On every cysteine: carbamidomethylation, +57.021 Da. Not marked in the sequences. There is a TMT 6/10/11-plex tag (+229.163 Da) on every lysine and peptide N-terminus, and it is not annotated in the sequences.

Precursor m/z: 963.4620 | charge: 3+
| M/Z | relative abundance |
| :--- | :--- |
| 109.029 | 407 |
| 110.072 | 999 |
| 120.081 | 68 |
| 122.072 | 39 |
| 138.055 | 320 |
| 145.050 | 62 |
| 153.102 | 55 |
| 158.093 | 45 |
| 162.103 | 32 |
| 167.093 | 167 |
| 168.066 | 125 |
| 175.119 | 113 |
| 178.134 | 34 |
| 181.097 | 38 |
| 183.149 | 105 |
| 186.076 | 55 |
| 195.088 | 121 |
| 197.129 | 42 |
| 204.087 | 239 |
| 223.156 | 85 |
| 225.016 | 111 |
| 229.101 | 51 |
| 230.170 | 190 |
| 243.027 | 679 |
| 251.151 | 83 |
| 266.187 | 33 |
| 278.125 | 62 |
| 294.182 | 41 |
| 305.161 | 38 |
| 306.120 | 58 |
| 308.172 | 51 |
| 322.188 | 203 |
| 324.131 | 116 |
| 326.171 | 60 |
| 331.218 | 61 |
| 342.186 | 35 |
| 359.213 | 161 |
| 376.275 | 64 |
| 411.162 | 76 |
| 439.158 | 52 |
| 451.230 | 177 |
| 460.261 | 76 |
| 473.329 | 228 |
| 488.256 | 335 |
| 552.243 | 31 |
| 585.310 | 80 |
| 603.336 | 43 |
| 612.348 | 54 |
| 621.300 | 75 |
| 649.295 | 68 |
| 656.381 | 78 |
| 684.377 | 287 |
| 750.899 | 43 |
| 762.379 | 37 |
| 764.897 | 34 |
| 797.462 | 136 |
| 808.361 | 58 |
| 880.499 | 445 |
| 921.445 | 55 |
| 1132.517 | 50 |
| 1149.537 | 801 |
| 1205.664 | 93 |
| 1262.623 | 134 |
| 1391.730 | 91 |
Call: EEPVLT(+79.97)PIDEGHLPMINQDEFR, probability 0.99
Chemical formula: C121[13C]4H196N30[15N]O43PS; Share of listed intensity explained: 65%; Measured neutral mass: 2887.364 Da
Fragment ions: {"Imm-H": 110.07, "y9": 1149.54, "b6-H3PO4": 880.50, "b2": 488.26, "b4": 684.38, "y2": 322.19, "cleaved tag": 230.17, "y3": 451.23, "int. GH-CO": 167.09, "b1": 359.21, "b5": 797.46, "y10": 1262.62, "int. GH": 195.09, "int. EGH": 324.13, "y1": 175.12, "b9-H3PO4": 1205.66, "b11-H3PO4": 1391.73, "int. HL-CO": 223.16, "int. HL": 251.15, "b3": 585.31, "a4": 656.38, "a2": 460.26, "Imm-F": 120.08, "int. PIDEGH": 649.30, "a1": 331.22, "int. EPV": 326.17, "y6": 808.36, "int. EGH-H2O": 306.12, "y7": 921.45, "int. DEGH": 439.16, "int. GHL": 308.17, "int. PM": 229.10, "y9-NH3": 1132.52, "y1-NH3": 158.09, "int. PV": 197.13, "y2-NH3": 305.16, "int. LPM": 342.19, "b12-H3PO4^2": 764.90}

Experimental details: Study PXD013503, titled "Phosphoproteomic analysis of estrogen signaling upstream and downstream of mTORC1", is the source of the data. The sample comes from Homo sapiens. Conditions of this sample: strain: MCF-7; material: cells; mixed conditions: estrogen; estrogen plus rapamycin. Instrument for these spectra: Q Exactive.